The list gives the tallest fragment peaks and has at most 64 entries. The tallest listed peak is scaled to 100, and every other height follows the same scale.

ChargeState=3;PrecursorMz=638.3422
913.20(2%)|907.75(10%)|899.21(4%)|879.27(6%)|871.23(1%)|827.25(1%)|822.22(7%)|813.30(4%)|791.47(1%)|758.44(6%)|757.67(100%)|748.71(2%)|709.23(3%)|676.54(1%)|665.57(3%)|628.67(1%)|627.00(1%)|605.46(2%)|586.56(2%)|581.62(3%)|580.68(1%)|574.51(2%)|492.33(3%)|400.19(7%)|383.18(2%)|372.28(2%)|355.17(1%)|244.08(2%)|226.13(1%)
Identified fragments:
m/z 492.33: y4
m/z 605.46: y5
m/z 665.57: y12++
m/z 709.23: y13++
m/z 757.67: y14++
m/z 822.22: y15++
m/z 879.27: y16++
m/z 586.56: y16+++
m/z 907.75: y17++
m/z 400.19: b4
Proposed sequence: VGNEPSPELAKDAIAFVR
Estimated confidence: confident
Mods: none
Theoretical neutral mass: 1912.0054 Da
Explained intensity: 79%
Cleavages seen: 8 of 17
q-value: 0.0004
Precursor neutral mass: 1912.005 Da
Residues the ladder does not order: P7-A13, A15-R18

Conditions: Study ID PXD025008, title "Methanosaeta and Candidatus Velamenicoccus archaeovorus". Experimental condition: run type: fraction series; organism: Methanosaeta and Candidatus Velamenicoccus archaeovorus (enrichment culture); material: cells; medium: methanogenic medium with limonene as carbon source; fraction: gel slice 10. Protease: trypsin. The instrument in this experiment was LTQ Orbitrap Velos; ions were fragmented by CID. Fragments were measured at unit resolution, so match them within 0.5 m/z.